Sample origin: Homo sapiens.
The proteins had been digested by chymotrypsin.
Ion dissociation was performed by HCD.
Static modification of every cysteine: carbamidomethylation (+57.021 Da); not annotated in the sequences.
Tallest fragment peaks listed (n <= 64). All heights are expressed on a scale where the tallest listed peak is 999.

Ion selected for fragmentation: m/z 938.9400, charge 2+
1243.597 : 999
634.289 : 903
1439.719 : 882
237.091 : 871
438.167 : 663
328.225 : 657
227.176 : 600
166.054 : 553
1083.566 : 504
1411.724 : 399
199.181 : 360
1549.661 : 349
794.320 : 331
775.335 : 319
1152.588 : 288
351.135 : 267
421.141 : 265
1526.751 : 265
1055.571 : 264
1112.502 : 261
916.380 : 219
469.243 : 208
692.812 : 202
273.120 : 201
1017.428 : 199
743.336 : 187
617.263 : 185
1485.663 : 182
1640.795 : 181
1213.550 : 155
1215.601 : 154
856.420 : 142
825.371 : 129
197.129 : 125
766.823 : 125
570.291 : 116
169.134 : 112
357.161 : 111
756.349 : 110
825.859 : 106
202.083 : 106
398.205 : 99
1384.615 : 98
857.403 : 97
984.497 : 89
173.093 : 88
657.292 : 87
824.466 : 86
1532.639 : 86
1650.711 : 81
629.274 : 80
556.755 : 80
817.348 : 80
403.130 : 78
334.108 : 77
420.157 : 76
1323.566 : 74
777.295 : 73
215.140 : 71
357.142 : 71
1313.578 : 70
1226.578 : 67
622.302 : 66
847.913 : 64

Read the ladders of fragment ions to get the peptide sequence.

Converting the precursor at m/z 938.9400 (2+) to neutral mass gives 1875.865 Da.

y ions read from the C-terminal end; the starting point is water plus a proton (19.018):
y1 166.054: +147.036 = M(+15.99)
y2 237.091: +71.037 = A
y3 351.135: +114.044 = N
y4 438.167: +87.032 = S
y6 634.289: +196.122 = a gap consistent with P + V
y7 794.320: +160.031 = C(+57.02)
y? 1323.566: +529.246 = an unresolved gap
y? 1549.661: +226.095 = a gap consistent with E + P
y? 1650.711: +101.050 = T
The last y ion falls 226.16 short of MH+, which corresponds to tentatively L/I + L/I

b series, reading in from the N-terminus, initial value a proton (1.007):
b2 227.176: +226.169 = tentatively L/I + L/I
b3 328.225: +101.049 = T
b? 824.466: +496.241 = an unresolved gap
b? 984.497: +160.031 = C(+57.02)
b? 1083.566: +99.069 = V
b? 1243.597: +160.031 = C(+57.02)
b? 1439.719: +196.122 = a gap consistent with P + V
b? 1526.751: +87.032 = S
b? 1640.795: +114.044 = N
Step from the final b ion to the whole peptide (MH+ - H2O): 218.07 = a gap consistent with A + M(+15.99), or M + S

b 824.466 plus y 1323.566 differs from the neutral mass plus two protons by 270.15 = a gap consistent with N + R

Reading, N- to C-terminus: [226.169 Da]T[226.095 Da][270.15 Da]CVC[196.122 Da]SNAM[Oxidation] (unresolved stretches are given as masses).

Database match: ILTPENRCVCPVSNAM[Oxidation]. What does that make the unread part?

226.169 = IL (calculated 226.168)
226.095 = PE (calculated 226.095)
270.15 = NR (calculated 270.144)
196.122 = PV (calculated 196.121)
Total: 1875.864 Da calculated, 1875.865 Da from the precursor.

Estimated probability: 99%
Assigned peaks: 1243.597 [b10] | 634.289 [y6] | 1439.719 [b12] | 237.091 [y2] | 438.167 [y4] | 328.225 [b3] | 227.176 [b2] | 166.054 [y1] | 1083.566 [b9] | 1411.724 [a12] | 199.181 [a2] | 1549.661 [y13] | 794.320 [y7] | 775.335 [y13²⁺] | 351.135 [y3] | 421.141 [y4-NH3] | 1526.751 [b13] | 1055.571 [a9] | 469.243 [internal PVSNA] | 273.120 [internal SNA] | 743.336 [y13-CH4SO²⁺] | 617.263 [y6-NH3] | 1485.663 [y13-CH4SO] | 1640.795 [b14] | 1215.601 [a10] | 856.420 [b15²⁺] | 197.129 [internal PV] | 766.823 [y13-NH3²⁺] | 570.291 [y6-CH4SO] | 169.134 [internal PV-CO] | 357.161 [internal VCP] | 756.349 [internal PENRCV] | 825.859 [y14²⁺] | 202.083 [internal SN] | 398.205 [internal PVSN] | 984.497 [b8] | 173.093 [y2-CH4SO] | 824.466 [b7] | 1532.639 [y13-NH3] | 1650.711 [y14] | 817.348 [y14-NH3²⁺] | 334.108 [y3-NH3] | 420.157 [y4-H2O] | 1323.566 [y11] | 777.295 [y7-NH3] | 215.140 [internal LT] | 1226.578 [b10-NH3] | 622.302 [b10²⁺] | 847.913 [b15-NH3²⁺]